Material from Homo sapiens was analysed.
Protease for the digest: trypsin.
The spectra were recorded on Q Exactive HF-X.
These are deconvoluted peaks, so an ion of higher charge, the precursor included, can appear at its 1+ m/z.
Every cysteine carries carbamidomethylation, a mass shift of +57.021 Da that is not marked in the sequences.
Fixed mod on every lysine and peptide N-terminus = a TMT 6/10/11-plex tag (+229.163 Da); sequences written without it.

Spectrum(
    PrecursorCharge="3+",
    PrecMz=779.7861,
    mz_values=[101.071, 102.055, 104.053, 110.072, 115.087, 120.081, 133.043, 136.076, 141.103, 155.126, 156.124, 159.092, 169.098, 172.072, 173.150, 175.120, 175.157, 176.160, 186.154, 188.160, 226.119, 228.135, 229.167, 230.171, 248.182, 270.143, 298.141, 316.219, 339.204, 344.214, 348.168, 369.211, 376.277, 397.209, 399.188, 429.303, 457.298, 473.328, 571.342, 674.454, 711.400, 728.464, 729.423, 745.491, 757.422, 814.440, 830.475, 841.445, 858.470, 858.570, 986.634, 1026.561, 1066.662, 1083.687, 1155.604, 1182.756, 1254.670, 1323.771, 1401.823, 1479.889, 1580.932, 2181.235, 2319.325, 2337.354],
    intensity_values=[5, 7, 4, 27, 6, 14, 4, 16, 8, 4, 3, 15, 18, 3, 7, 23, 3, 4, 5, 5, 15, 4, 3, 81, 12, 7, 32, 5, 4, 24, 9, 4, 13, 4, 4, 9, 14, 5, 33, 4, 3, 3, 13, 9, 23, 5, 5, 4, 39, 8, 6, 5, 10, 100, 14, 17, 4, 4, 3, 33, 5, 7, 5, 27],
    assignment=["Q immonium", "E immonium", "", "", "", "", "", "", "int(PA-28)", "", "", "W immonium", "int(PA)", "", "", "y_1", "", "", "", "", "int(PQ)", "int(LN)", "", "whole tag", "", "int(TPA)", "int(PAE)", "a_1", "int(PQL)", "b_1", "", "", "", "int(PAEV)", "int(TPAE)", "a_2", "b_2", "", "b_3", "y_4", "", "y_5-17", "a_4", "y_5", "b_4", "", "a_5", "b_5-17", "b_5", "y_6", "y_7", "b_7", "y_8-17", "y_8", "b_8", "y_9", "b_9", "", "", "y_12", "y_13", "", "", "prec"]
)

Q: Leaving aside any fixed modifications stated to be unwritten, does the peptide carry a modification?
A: Modifications to report: none.

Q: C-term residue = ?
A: Arginine (R).

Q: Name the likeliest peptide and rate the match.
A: NLNWTPAEVPQLAAAKR (firm, 99%)